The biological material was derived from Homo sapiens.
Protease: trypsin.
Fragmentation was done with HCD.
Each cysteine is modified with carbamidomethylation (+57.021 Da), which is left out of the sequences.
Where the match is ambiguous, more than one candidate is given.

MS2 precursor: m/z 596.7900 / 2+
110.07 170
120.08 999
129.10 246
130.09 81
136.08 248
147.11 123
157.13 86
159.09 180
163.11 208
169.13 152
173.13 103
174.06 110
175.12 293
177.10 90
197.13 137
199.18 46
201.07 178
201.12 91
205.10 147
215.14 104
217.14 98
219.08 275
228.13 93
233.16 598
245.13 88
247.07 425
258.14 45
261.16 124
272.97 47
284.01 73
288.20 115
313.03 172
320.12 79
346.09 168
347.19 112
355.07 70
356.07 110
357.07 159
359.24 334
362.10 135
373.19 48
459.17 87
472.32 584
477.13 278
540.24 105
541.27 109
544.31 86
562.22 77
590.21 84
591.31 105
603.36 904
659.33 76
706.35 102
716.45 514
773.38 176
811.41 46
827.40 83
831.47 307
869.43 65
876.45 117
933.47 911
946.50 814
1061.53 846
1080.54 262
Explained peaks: 175.12 [y1 +R] | 288.20 [y2 +L] | 359.24 [y3 +A] | 472.32 [y4 +L] | 603.36 [y5 +M] | 716.45 [y6 +L] | 831.47 [y7 +D] | 946.50 [y8 +D] | 1061.53 [y9 +D] | 247.07 [b2 +MD] | 362.10 [b3 +D] | 477.13 [b4 +D] | 590.21 [b5 +L] | 219.08 [a2] | 562.22 [a5] | 217.14 [LM-CO internal] | 245.13 [LM internal] | 346.09 [DDD internal] | 459.17 [DDDL internal]
Possible identities:
1. MDDDLMLALR, 99%
Calculated mass: 1191.5628 Da; Precursor error: +2.2 ppm; Matched intensity: 46%; Source protein: DNA-dependent metalloprotease SPRTN (SPRTN, Q9H040); Location: 1-10; Precursor neutral mass: 1191.565 Da